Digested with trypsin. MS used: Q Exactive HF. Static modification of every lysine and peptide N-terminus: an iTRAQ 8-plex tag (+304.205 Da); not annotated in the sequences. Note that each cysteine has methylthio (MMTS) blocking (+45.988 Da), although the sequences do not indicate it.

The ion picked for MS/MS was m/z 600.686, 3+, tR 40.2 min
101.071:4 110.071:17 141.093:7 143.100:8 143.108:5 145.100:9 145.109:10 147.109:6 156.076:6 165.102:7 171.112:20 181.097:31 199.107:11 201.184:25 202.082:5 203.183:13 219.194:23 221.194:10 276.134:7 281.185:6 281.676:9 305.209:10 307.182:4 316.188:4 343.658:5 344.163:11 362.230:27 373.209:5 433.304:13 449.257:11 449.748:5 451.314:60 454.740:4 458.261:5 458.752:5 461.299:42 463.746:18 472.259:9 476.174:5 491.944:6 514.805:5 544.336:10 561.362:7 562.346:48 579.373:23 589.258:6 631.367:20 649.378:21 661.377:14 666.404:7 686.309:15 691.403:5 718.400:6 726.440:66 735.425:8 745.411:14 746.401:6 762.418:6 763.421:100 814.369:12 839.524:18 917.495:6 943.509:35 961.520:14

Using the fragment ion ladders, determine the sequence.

For precursor m/z 600.686 and charge 3+: neutral mass 1799.036 Da.

With water plus a proton (19.018) as the starting point, the y ladder from the C-terminus reads:
y1 451.314: +432.296 = K(+304.21)
y2 579.373: +128.059 = Q
y3 726.440: +147.067 = F
y4 839.524: +113.084 = L/I
What is left from the last y ion to MH+: 960.52 = an unresolved gap

Reading from the N-terminal end, the b series starts at a proton (1.007):
b1 362.230: +361.223 = G with the terminal +304.21
b2 461.299: +99.069 = V
b3 562.346: +101.047 = T
b4 649.378: +87.032 = S
b5 763.421: +114.043 = N
b7 961.520: +198.099 = a gap, perhaps P + T

Result: GVTSN{198.099}LFQK, incomplete where a mass is shown. I and L are not distinguished.

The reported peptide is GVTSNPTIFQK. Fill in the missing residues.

PT accounts for the 198.099 gap (calc. 198.100).
Total: 1799.040 Da calculated, 1799.036 Da from the precursor.

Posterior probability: 99%
Labelled peaks:
  101.071 Imm-Q
  171.112 PT-CO internal
  181.097 PT-H2O internal
  199.107 PT internal
  202.082 SN internal
  276.134 FQ internal
  281.676 y2-NH3(2+)
  305.209 intact tag
  362.230 b1
  433.304 a2
  451.314 y1
  461.299 b2
  544.336 b3-H2O
  561.362 y2-H2O
  562.346 b3
  579.373 y2
  631.367 b4-H2O
  649.378 b4
  726.440 y3
  735.425 a5
  745.411 b5-H2O
  763.421 b5
  839.524 y4
  943.509 b7-H2O
  961.520 b7